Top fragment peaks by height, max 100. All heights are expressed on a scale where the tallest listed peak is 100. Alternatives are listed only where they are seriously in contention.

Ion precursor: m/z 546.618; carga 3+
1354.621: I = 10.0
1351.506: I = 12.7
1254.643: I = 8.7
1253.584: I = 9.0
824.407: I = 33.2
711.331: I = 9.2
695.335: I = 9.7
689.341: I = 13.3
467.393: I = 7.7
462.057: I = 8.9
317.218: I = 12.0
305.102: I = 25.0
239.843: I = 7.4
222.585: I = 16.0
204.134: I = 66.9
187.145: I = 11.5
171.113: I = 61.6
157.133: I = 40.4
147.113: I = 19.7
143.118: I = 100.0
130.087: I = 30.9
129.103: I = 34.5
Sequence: VALTDNSIIEENLGK + a sodium ion in place of a proton (+21.982 Da) (site open), 90%
Taxon: Sordaria macrospora
Observed mass: 1636.832 Da
Peak labels: 143.12 -> a2, 204.13 -> y2, 171.11 -> b2, 129.10 -> y1-H2O, 824.41 -> y7, 130.09 -> y1-NH3, 147.11 -> y1, 317.22 -> y3, 1354.62 -> y12, 711.33 -> y6, 1253.58 -> y11

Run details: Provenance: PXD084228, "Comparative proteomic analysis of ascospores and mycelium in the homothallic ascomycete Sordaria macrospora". The sample is from Sordaria macrospora. Experimental condition: genotype: wild type; medium: SWG medium. The proteins underwent trypsin digestion. MS instrument: Q Exactive HF | fragmentation: HCD.